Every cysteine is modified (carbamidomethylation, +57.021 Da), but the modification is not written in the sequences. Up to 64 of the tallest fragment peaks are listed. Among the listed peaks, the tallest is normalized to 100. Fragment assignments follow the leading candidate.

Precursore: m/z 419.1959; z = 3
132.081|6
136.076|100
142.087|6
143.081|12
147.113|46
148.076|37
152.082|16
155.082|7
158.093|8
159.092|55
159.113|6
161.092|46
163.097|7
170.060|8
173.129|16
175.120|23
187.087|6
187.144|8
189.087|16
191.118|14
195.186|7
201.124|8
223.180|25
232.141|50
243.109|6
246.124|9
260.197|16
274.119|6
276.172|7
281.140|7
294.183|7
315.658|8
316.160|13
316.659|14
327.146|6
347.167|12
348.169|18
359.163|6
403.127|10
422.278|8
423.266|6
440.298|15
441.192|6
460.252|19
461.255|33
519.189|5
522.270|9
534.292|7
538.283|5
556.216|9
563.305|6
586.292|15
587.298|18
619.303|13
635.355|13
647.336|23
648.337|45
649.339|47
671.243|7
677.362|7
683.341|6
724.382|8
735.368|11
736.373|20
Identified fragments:
y1: 147.113
y3: 422.278
b2: 327.146
b3: 441.192
b4: 556.216
b5: 671.243
y5-NH3: 683.341
a1: 152.082
imm Y: 136.076
Putative peptide: (ac)-HFNDDYFKK
Confidence in the match: 35%

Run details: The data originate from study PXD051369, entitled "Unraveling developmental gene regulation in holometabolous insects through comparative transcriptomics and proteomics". Biological source: Bombyx mori. Recorded for this sample: material: whole animal; time: egg, freshly laid (white); stage: egg. Protease: trypsin. Measured on Orbitrap Exploris 480 (HCD).